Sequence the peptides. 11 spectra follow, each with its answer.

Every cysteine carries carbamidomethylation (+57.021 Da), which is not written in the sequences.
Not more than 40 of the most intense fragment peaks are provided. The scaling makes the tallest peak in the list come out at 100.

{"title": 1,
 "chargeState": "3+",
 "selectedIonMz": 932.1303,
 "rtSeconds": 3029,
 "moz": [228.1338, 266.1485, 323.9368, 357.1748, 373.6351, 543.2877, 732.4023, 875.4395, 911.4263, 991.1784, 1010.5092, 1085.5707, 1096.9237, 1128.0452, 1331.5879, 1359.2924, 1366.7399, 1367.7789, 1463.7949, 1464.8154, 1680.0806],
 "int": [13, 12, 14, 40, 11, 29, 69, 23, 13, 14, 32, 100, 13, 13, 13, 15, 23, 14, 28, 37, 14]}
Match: LNELASM[Oxidation]PEDQSPPALPLSFEHISR
Posterior probability: 0.90
PTMs: oxidation on M7; Monoisotopic mass: 2793.3643 Da; Error: +1.7 ppm; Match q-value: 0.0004
Annotated peaks:
- 228.13: b2
- 266.15: internal PPA
- 357.17: b3
- 543.29: y9(2+)
- 732.40: y13(2+)
- 875.44: y7
- 1010.51: y18(2+)
- 1085.57: y9
- 1331.59: b12
- 1366.74: y12
- 1463.79: y13

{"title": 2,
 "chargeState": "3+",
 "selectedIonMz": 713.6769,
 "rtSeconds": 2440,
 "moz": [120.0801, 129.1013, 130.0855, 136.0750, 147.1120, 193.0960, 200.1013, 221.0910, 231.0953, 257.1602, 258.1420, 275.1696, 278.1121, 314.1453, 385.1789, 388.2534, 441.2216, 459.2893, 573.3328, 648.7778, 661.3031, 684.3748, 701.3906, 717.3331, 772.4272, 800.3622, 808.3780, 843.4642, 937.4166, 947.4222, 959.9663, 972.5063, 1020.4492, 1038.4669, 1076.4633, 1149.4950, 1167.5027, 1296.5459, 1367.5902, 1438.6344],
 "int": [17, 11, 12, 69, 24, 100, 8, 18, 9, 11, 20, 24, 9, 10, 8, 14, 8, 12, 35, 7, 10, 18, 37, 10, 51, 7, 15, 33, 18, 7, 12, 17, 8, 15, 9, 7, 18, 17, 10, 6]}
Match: GYGFVHFETEEAAQNAIQK
Posterior probability: 0.99
PTMs: none; Monoisotopic mass: 2138.0069 Da; Error: +0.9 ppm; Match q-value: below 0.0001
Annotated peaks:
- 120.08: Imm-F
- 129.10: y1-18
- 130.09: y1-17
- 136.08: Imm-Y
- 147.11: y1
- 193.10: a2
- 200.10: internal AQ
- 221.09: b2
- 231.10: internal ET
- 257.16: y2-18
- 258.14: y2-17
- 275.17: y2
- 278.11: b3
- 314.15: internal AQN
- 385.18: internal AAQN
- 388.25: y3
- 441.22: internal GFVH
- 459.29: y4
- 573.33: y5
- 648.78: b11(2+)
- 661.30: b6
- 701.39: y6
- 772.43: y7
- 808.38: b7
- 843.46: y8
- 937.42: b8
- 959.97: y17(2+)
- 972.51: y9
- 1020.45: b9-18
- 1038.47: b9
- 1149.50: b10-18
- 1167.50: b10
- 1296.55: b11
- 1367.59: b12

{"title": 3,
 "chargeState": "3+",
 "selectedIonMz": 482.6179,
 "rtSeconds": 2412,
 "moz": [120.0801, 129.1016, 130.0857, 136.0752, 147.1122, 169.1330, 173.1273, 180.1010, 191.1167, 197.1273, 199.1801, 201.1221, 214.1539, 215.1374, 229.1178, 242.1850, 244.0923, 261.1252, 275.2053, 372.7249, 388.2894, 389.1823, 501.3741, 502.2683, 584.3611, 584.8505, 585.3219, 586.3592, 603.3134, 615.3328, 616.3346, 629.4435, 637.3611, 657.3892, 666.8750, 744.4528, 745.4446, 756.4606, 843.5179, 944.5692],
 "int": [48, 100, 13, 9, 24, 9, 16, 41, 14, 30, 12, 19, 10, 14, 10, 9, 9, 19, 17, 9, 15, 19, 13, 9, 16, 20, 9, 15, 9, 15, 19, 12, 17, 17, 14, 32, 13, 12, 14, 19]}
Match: LM[Oxidation]QLTVDQILKK
Posterior probability: 0.99
PTMs: oxidation on M2; Monoisotopic mass: 1444.8323 Da; Error: -0.3 ppm; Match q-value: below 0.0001
Annotated peaks:
- 129.10: y1-18
- 130.09: y1-17
- 147.11: y1
- 197.13: b2-64
- 261.13: b2
- 275.21: y2
- 372.72: y6(2+)
- 388.29: y3
- 389.18: b3
- 501.37: y4
- 502.27: b4
- 584.36: y10-18(2+)
- 584.85: y10-17(2+)
- 603.31: b5
- 666.88: y11(2+)
- 744.45: y6
- 843.52: y7
- 944.57: y8

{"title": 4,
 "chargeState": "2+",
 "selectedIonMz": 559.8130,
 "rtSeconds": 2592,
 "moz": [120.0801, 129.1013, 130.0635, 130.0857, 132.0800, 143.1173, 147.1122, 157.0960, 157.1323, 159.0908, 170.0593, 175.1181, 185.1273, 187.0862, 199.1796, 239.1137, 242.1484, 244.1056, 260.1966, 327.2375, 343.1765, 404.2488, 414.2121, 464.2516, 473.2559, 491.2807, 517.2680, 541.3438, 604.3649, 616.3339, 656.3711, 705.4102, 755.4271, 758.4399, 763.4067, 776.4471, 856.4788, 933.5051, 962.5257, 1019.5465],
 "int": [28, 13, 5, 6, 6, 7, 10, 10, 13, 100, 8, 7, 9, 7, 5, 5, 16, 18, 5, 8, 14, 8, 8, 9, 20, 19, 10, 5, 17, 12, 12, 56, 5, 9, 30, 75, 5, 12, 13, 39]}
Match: VGWATLSGSLK
Posterior probability: 0.99
PTMs: none; Monoisotopic mass: 1117.6132 Da; Error: -1.5 ppm; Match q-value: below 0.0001
Annotated peaks:
- 129.10: a2
- 130.09: y1-17
- 147.11: y1
- 157.10: b2
- 159.09: Imm-W
- 244.11: internal GW
- 260.20: y2
- 343.18: b3
- 404.25: y4
- 414.21: b4
- 473.26: y9-17(2+)
- 491.28: y5
- 604.36: y6
- 705.41: y7
- 758.44: y8-18
- 776.45: y8
- 962.53: y9
- 1019.55: y10

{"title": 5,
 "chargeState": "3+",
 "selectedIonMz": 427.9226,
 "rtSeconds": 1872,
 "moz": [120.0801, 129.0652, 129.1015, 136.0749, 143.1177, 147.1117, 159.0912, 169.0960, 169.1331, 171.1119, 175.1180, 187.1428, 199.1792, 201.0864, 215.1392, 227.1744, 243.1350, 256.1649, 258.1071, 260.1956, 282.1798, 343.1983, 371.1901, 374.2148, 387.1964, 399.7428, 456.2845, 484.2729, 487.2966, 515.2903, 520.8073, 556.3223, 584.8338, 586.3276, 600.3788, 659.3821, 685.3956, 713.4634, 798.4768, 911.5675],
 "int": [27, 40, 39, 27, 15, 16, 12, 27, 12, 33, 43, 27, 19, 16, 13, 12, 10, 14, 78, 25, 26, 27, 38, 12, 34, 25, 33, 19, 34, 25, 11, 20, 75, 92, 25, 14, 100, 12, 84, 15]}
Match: IGAEILVAKPDR
Posterior probability: 0.99
PTMs: none; Monoisotopic mass: 1280.7452 Da; Error: +0.6 ppm; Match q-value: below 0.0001
Annotated peaks:
- 129.07: internal GA
- 143.12: a2
- 171.11: b2
- 175.12: y1
- 199.18: internal IL-28
- 201.09: internal AE
- 227.17: internal IL
- 258.11: internal GAE
- 343.20: y6(2+)
- 371.19: b4
- 387.20: y3
- 399.74: y7(2+)
- 456.28: y8(2+)
- 484.27: b5
- 515.29: y4
- 520.81: y9(2+)
- 556.32: y10(2+)
- 584.83: y11(2+)
- 586.33: y5
- 685.40: y6
- 798.48: y7
- 911.57: y8

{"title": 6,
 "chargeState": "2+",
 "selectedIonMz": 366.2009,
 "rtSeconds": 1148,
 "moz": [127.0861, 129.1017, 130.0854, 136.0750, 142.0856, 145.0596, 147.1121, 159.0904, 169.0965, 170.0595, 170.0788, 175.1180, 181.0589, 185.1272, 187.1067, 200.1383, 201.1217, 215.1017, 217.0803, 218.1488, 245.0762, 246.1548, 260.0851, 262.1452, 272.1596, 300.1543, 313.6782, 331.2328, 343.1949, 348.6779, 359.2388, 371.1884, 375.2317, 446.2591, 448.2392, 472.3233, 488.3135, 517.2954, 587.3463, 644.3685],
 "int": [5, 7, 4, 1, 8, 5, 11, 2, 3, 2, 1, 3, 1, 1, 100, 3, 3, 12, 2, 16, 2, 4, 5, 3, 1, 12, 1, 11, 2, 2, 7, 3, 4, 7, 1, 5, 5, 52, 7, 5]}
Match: DVADLAK
Posterior probability: 0.99
PTMs: none; Monoisotopic mass: 730.3861 Da; Error: +1.5 ppm; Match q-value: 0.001
Annotated peaks:
- 129.10: y1-18
- 130.09: y1-17
- 147.11: y1
- 185.13: internal LA
- 187.11: a2
- 200.14: y2-18
- 201.12: y2-17
- 215.10: b2
- 218.15: y2
- 300.15: internal ADL
- 331.23: y3
- 371.19: internal ADLA
- 446.26: y4
- 517.30: y5

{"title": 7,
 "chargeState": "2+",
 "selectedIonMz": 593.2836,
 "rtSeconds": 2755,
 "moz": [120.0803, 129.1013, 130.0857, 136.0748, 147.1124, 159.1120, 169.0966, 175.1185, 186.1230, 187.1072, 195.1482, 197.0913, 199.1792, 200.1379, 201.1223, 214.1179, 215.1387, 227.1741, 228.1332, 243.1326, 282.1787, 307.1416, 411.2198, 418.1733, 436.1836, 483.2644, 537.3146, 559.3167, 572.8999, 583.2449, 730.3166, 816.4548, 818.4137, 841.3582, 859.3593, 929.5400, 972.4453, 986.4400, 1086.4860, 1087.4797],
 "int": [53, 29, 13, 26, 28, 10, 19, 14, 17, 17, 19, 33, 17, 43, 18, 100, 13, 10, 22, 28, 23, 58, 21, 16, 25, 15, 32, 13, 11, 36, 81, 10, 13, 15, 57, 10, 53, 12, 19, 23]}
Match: VNLEFFECK
Posterior probability: 0.99
PTMs: only the fixed ones; Monoisotopic mass: 1184.5536 Da; Error: -0.8 ppm; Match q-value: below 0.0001
Annotated peaks:
- 120.08: Imm-F
- 129.10: y1-18
- 130.09: y1-17
- 147.11: y1
- 186.12: a2
- 197.09: b2-17
- 200.14: internal NL-28
- 214.12: b2
- 215.14: internal LE-28
- 228.13: internal NL
- 243.13: internal LE
- 307.14: y2
- 418.17: y3-18
- 436.18: y3
- 583.24: y4
- 730.32: y5
- 841.36: y6-18
- 859.36: y6
- 972.45: y7
- 1086.49: y8
- 1087.48: y8 13C

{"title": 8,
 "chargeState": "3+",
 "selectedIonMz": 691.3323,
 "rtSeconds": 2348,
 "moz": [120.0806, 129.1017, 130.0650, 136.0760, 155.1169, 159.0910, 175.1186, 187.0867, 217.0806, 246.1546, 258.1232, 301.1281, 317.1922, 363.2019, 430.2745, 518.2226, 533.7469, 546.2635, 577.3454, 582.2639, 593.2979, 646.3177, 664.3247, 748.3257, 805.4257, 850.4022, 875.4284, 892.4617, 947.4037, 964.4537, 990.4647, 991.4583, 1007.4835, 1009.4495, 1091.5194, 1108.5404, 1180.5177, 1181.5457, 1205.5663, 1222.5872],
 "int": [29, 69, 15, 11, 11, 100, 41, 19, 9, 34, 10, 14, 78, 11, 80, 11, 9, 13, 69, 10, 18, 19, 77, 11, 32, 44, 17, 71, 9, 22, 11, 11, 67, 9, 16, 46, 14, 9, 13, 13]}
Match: KYATEAWNTDSNNFLAAR
Posterior probability: 0.99
PTMs: none; Monoisotopic mass: 2070.9759 Da; Error: -0.4 ppm; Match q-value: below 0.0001
Annotated peaks:
- 120.08: Imm-F
- 136.08: Imm-Y
- 159.09: Imm-W
- 175.12: y1
- 217.08: internal TD
- 246.15: y2
- 258.12: internal AW
- 301.13: internal WN
- 317.19: y3
- 363.20: b3
- 430.27: y4
- 546.26: y10-17(2+)
- 577.35: y5
- 582.26: b10-17(2+)
- 593.30: b5
- 646.32: b6-18
- 664.32: b6
- 748.33: b13(2+)
- 805.43: y7
- 850.40: b7
- 875.43: y8-17
- 892.46: y8
- 964.45: b8
- 990.46: y9-17
- 1007.48: y9
- 1091.52: y10-17
- 1108.54: y10
- 1180.52: b10
- 1205.57: y11-17
- 1222.59: y11

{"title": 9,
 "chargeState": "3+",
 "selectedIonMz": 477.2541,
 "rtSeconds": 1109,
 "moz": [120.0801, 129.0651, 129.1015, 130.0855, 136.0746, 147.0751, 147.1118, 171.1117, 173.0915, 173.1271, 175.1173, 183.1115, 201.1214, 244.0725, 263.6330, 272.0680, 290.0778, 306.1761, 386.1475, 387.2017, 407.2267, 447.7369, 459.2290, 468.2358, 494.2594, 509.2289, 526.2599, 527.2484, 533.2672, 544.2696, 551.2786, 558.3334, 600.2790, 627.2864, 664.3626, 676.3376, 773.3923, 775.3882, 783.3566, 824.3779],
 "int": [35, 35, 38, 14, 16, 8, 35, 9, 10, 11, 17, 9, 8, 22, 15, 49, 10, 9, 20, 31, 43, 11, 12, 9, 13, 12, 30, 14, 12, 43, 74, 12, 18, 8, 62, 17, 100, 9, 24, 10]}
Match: KAEQSIPCQLQK
Posterior probability: 0.90
PTMs: only the fixed ones; Monoisotopic mass: 1428.7395 Da; Error: +0.7 ppm; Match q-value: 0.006
Annotated peaks:
- 129.10: y1-18
- 130.09: y1-17
- 147.11: y1
- 183.11: b2-17
- 263.63: b5-18(2+)
- 386.15: internal PCQ
- 387.20: y6(2+)
- 526.26: b5-18
- 544.27: b5
- 627.29: internal PCQLQ
- 676.34: y5
- 773.39: y6

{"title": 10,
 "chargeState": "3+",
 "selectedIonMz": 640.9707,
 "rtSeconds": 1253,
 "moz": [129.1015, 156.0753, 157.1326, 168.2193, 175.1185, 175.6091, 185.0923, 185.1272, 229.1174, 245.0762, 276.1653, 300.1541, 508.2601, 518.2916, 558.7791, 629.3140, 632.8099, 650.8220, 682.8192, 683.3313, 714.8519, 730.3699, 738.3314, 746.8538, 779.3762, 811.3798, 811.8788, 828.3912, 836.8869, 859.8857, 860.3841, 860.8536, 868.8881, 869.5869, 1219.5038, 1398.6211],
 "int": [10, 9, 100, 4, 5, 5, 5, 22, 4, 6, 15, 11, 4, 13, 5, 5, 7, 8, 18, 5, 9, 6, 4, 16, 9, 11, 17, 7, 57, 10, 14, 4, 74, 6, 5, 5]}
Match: AIDEQTM[Oxidation]TERPDLETR
Posterior probability: 0.99
PTMs: oxidation on M7; Monoisotopic mass: 1919.8895 Da; Error: +0.4 ppm; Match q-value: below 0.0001
Annotated peaks:
- 157.13: a2
- 175.12: y1
- 185.13: b2
- 229.12: internal ID
- 245.08: internal DE
- 276.17: y2
- 300.15: b3
- 508.26: y8(2+)
- 518.29: y4
- 558.78: y9(2+)
- 650.82: y11-64(2+)
- 682.82: y11(2+)
- 714.85: y12-64(2+)
- 730.37: y6
- 746.85: y12(2+)
- 779.38: y13-64(2+)
- 811.38: y13(2+)
- 811.88: y13(2+) 13C
- 836.89: y14-64(2+)
- 859.89: y14-18(2+)
- 860.38: y14-18(2+) 13C
- 868.89: y14(2+)

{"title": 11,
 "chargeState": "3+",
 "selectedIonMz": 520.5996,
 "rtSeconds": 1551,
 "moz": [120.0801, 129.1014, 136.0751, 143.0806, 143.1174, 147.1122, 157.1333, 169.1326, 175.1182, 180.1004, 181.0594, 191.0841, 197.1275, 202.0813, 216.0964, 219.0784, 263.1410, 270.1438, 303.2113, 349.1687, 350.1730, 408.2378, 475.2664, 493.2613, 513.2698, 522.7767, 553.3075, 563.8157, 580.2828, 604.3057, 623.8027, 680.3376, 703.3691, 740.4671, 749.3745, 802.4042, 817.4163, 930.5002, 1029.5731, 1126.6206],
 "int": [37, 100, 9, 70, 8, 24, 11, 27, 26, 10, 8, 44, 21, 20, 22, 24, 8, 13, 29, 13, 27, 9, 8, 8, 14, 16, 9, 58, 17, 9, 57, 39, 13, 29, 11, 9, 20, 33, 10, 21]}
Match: SMSQPVLNVEGDKR
Posterior probability: 0.99
PTMs: none; Monoisotopic mass: 1558.7773 Da; Error: -0.2 ppm; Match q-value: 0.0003
Annotated peaks:
- 175.12: y1
- 191.08: a2
- 219.08: b2
- 303.21: y2
- 475.27: y4
- 563.82: y10(2+)
- 604.31: y5
- 703.37: y6
- 817.42: y7
- 930.50: y8
- 1029.57: y9
- 1126.62: y10

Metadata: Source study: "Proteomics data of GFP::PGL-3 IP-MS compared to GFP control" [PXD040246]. The sample material stems from Caenorhabditis elegans. The sample: material: embryos; treatment: heat stress (26 °C); extract: GFP-Trap immunoprecipitation. Protease used: trypsin. For these measurements the instrument was Orbitrap Exploris 480 and fragmentation was done by HCD.